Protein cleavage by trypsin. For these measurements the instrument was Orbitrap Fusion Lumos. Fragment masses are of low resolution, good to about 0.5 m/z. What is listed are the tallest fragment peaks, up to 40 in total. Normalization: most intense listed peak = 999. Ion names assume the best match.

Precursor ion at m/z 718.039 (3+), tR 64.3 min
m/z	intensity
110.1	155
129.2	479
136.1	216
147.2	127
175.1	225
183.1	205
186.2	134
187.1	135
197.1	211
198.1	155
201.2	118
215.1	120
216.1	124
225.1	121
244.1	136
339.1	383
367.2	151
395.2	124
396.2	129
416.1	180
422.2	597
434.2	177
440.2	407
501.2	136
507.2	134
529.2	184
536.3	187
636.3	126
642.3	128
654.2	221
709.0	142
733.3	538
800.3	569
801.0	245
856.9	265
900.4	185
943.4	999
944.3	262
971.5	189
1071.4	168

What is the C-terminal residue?
Residue: arginine (R).

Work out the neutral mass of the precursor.
2151.095 Da, found by subtracting 1.00728 from the m/z and multiplying the difference by 3.

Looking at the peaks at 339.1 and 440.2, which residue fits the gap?
Gap 101.1: threonine (T), residue mass 101.0.

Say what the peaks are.
175.1 y1, 197.1 a2, 225.1 b2, 339.1 b3, 367.2 y6^2, 416.1 y3-H2O, 422.2 b4-H2O, 434.2 y3, 440.2 b4, 536.3 y9^2, 636.3 y5, 733.3 y6, 800.3 y14^2, 856.9 y15^2, 943.4 y8, 944.3 y8 iso1, 1071.4 y9

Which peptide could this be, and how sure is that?
1. (-17.03)-QLNTLGQDDIKPIPSDMKR | 0.99

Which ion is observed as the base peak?
You are looking at y8 at m/z 943.4, which corresponds to the last 8 residues (PIPSDMKR), charge 1+.

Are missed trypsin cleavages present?
Yes, 1: after K18.

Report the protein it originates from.
Uncharacterized protein (SPN3US_0254, G5DEZ7), residues 3 to 21.